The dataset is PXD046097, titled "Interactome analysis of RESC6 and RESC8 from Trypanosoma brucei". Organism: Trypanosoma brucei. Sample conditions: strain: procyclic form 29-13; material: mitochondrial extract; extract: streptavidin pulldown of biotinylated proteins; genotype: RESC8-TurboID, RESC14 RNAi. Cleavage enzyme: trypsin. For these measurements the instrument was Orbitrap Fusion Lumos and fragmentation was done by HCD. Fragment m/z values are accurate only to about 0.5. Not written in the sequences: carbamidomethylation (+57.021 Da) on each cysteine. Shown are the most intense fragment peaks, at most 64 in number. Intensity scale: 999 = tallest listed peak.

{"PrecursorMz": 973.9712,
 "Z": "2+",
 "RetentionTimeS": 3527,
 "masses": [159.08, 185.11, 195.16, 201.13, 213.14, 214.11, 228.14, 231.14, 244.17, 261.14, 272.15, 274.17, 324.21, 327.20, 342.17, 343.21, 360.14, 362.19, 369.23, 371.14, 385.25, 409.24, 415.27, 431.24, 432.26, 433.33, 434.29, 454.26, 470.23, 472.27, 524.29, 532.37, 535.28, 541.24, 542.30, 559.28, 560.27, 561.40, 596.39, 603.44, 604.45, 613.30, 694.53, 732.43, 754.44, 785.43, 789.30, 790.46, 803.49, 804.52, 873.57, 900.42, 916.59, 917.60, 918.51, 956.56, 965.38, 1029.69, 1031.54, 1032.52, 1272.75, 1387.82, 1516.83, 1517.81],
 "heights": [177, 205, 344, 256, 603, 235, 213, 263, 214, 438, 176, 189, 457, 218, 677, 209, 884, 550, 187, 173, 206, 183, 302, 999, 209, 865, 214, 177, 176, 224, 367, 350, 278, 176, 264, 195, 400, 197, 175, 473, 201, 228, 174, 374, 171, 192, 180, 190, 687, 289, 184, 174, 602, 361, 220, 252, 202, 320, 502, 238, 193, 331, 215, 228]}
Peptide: [+42.0106]-STEAEDDQLLAEAVATNK
Certainty: 99%
Chemical formula: C80H131N21O35
Theoretical neutral mass: 1945.9116 Da
Cleavages seen: 15 of 17
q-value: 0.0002
Taxon: Trypanosoma brucei
Annotated peaks: 261.14 = y2 +NK, 362.19 = y3 +T, 433.33 = y4 +A, 532.37 = y5 +V, 603.44 = y6 +A, 732.43 = y7 +E, 803.49 = y8 +A, 916.59 = y9 +L, 1029.69 = y10 +L, 1272.75 = y12 +DQ, 1387.82 = y13 +D, 694.53 = y13(2+), 1516.83 = y14 +E, 231.14 = b2 +[+42.0106]-ST, 360.14 = b3 +E, 431.24 = b4 +A, 560.27 = b5 +E, 790.46 = b7 +DD, 1031.54 = b9 +QL, 244.17 = y2-17, 415.27 = y4-18, 213.14 = b2-18, 342.17 = b3-18, 542.30 = b5-18, 900.42 = b8-18, 785.43 = y8-18 or y15-18(2+), 432.26 = b4 13C, 434.29 = y4 13C, 561.40 = b5 13C, 604.45 = y6 13C, 804.52 = y8 13C, 917.60 = y9 13C, 1032.52 = b9 13C, 1517.81 = y14 13C